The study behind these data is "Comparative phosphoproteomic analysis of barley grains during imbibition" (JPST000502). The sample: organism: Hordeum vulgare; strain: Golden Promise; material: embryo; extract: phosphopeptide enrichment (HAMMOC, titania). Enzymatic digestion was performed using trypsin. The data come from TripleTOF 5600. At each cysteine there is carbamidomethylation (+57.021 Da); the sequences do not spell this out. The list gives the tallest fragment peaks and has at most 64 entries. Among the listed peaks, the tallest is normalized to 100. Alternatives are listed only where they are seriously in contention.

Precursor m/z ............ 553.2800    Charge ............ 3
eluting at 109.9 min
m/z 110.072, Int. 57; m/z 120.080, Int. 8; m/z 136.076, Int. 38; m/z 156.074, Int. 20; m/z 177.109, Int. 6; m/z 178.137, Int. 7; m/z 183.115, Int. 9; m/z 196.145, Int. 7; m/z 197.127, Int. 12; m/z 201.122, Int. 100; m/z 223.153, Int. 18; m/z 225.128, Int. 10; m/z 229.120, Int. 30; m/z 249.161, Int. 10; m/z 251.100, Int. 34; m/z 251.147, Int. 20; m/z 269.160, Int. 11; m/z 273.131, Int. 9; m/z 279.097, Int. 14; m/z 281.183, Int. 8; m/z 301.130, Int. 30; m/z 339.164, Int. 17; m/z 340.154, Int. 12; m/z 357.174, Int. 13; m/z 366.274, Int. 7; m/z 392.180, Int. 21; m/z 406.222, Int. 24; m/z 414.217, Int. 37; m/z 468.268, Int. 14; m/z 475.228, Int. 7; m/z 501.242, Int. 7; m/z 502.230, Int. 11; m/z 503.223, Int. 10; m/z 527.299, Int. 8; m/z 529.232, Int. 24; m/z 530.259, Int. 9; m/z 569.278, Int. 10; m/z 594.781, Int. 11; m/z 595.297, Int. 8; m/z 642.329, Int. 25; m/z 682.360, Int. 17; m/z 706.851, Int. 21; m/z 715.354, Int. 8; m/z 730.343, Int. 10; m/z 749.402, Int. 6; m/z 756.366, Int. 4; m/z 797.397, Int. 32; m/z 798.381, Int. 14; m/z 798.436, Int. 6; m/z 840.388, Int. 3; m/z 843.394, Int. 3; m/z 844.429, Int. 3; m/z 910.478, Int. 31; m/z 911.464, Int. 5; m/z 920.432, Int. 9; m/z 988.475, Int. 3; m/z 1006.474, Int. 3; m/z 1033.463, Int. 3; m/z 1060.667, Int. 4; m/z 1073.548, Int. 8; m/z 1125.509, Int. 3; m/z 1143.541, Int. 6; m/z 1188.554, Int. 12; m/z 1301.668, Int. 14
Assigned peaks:
156.074  y(1)
269.160  y(2)
406.222  y(3)
569.278  y(4)
682.360  y(5)
797.397  y(6)
910.478  y(7)
1073.548  y(8)
1188.554  y(9)
594.781  y(9)(2+)
1301.668  y(10)
715.354  y(11)(2+)
229.120  b(2)
357.174  b(3)
251.147  y(2)-18
642.329  y(10)-18(2+)
706.851  y(11)-17(2+)
339.164  b(3)-18
340.154  b(3)-17
730.343  b(6)-18
201.122  a(2)
251.100  internal-DY-28
273.131  internal-YH-28
279.097  internal-DY
301.130  internal-YH
392.180  internal-LDY
527.299  internal-LYHI
110.072  imm H
136.076  imm Y
Peptide: DLQLDYIDLYHIH
Est. probability: 99%
Modified residues: none; Chemical formula: C77H112N18O23; Theoretical neutral mass: 1656.8148 Da; Error: +2.0 ppm; Matched intensity: 69%; Bond coverage: 11 of 12; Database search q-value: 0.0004; Neutral mass: 1656.818 Da; Specificity: one end was not made by the enzyme